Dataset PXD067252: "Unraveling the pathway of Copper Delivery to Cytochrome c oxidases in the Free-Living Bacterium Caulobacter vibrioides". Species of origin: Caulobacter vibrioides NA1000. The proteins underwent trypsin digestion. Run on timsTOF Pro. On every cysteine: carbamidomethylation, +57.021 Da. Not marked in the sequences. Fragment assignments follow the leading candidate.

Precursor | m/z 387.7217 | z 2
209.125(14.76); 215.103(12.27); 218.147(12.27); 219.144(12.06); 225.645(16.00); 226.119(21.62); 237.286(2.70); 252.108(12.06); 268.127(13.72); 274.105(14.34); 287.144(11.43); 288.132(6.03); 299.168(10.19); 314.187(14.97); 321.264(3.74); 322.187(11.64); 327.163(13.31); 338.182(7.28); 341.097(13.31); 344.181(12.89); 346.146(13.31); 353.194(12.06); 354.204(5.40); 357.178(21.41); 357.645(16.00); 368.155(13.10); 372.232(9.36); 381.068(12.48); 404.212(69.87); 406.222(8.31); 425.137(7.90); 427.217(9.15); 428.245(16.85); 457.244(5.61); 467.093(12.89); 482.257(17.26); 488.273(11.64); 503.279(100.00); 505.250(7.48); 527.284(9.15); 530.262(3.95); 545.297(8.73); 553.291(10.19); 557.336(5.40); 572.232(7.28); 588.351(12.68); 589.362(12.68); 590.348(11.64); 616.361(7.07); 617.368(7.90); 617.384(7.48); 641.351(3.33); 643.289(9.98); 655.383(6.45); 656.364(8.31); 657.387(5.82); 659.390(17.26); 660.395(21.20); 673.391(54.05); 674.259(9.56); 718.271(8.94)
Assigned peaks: y2+ 218.147, y4+ 404.212, y5+ 503.279, y6+ 616.361, y7+ 673.391, y7-H2O+ 655.383, y7-NH3+ 656.364
Top hit: TGLVDAAK
Assignment confidence: 0.98
Chemical formula: C33H59N9O12
Error: +0.7 ppm
Intensity explained: 30%
Backbone bonds with an ion: 5 of 7
Protein match: Bifunctional purine biosynthesis protein PurH (purH, Q9ABY4)
Residues: 27-34
Organism: Caulobacter vibrioides
Residues whose order the peaks leave open: D5-A6, A7-K8